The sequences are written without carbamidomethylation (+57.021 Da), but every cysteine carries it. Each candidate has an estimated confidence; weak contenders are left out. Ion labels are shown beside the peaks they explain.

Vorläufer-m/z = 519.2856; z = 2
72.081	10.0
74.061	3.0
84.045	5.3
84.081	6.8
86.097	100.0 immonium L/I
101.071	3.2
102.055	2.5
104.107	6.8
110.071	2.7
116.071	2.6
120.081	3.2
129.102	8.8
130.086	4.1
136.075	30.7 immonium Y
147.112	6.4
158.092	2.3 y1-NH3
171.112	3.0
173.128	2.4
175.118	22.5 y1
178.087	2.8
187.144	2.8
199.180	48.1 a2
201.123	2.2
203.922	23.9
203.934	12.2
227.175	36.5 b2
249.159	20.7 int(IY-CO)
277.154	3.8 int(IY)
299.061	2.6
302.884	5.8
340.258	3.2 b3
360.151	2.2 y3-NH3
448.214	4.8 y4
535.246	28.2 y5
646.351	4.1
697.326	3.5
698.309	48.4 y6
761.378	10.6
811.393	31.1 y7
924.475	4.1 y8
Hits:
#1 LLIYSASN(deam)R | confident, 98%
PTMs: deamidation on N8 | Matched intensity: 73% | Cleavages seen: 6 of 8 | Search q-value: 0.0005 | Measured neutral mass: 1036.557 Da | Residues the ladder does not order: A6-N8

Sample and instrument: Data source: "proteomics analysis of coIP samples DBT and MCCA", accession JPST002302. Organism(s): Mus musculus. The peptides result from digestion with trypsin. The instrument in this experiment was Q Exactive; ions were fragmented by HCD.